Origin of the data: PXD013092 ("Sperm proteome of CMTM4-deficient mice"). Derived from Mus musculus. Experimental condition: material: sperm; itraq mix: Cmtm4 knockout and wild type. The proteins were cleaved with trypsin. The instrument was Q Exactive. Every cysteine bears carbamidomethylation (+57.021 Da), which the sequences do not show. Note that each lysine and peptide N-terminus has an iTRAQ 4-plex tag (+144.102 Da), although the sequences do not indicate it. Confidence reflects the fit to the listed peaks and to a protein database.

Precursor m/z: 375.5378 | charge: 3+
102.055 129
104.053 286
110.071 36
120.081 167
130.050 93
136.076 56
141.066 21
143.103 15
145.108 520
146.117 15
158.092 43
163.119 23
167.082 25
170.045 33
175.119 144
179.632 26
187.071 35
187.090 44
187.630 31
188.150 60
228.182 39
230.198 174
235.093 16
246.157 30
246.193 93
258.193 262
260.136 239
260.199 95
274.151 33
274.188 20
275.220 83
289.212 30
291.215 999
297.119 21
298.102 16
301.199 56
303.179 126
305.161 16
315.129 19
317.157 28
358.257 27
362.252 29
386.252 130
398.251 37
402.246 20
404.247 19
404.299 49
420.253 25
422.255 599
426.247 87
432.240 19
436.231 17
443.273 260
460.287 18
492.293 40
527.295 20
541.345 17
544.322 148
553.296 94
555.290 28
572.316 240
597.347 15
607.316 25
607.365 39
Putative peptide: LQGEMMK, almost certain, 99%
Modified residues: only the fixed ones
Formula: C42[13C]6H85N11[15N]2O13S2
Calculated mass: 1123.5973 Da
Bond coverage: 6 of 6
From protein: Vesicle-associated membrane protein-associated protein A (Vapa, Q9WV55)
Organism: Mus musculus
Measured neutral mass: 1123.592 Da
Fragment annotation:
  291.22 y1+
  422.26 y2+
  145.11 whole tag
  104.05 immonium M
  258.19 b1+
  443.27 b3+
  572.32 b4+
  230.20 a1+
  544.32 a4+
  386.25 b2+
  102.06 immonium E
  553.30 y3+
  426.25 b3-NH3+
  187.07 int GE
  555.29 b4-NH3+
  358.26 a2+
  297.12 int QGE-H2O
  274.19 y1-NH3+
  315.13 int QGE
  404.25 y2-H2O+